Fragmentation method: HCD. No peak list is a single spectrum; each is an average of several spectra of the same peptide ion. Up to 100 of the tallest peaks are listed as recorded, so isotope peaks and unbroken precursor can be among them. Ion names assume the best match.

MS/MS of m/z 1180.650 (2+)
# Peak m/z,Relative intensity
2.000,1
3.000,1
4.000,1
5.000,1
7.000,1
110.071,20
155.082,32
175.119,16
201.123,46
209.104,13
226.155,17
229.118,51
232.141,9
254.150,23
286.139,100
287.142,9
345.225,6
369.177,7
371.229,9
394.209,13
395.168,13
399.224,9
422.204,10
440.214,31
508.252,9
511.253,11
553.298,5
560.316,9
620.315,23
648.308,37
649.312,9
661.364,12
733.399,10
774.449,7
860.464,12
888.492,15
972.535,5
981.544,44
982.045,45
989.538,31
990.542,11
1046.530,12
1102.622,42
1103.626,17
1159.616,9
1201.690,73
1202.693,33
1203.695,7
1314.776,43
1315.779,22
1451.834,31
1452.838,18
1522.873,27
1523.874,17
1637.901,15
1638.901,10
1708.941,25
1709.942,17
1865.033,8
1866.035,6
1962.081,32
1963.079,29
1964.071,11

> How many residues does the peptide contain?
23 amino acid residues.

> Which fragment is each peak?
175.119 -> y1 +R, 232.141 -> y2 +G, 345.225 -> y3 +I, 560.316 -> y5 +SQ, 661.364 -> y6 +T, 774.449 -> y7 +L, 888.492 -> y8 +N, 989.538 -> y9 +T, 1102.622 -> y10 +L, 1201.690 -> y11 +V, 1314.776 -> y12 +I, 1451.834 -> y13 +H, 1522.873 -> y14 +A, 1637.901 -> y15 +D, 1708.941 -> y16 +A, 1865.033 -> y18 +GV, 1962.081 -> y19 +P, 981.544 -> y19++, 229.118 -> b2 +DI, 286.139 -> b3 +G, 399.224 -> b4 +L, 553.298 -> b6 +PG, 1046.530 -> b11, 1159.616 -> b12 +I, 201.123 -> a2, 371.229 -> a4, 155.082 -> int PG, 209.104 -> int AH, 254.150 -> int PGV, 395.168 -> int ADAH, 440.214 -> int PGVAD, 511.253 -> int PGVADA, 110.071 -> immonium H, 287.142 -> b3 iso1, 982.045 -> y19++ iso1, 990.542 -> y9 iso1, 1103.626 -> y10 iso1, 1202.693 -> y11 iso1, 1203.695 -> y11 iso2, 1315.779 -> y12 iso1, 1452.838 -> y13 iso1, 1523.874 -> y14 iso1, 1638.901 -> y15 iso1, 1709.942 -> y16 iso1, 1866.035 -> y18 iso1, 1963.079 -> y19 iso1, 1964.071 -> y19 iso2

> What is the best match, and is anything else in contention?
DIGLPGVADAHIVLTNLTSQIGR (99%)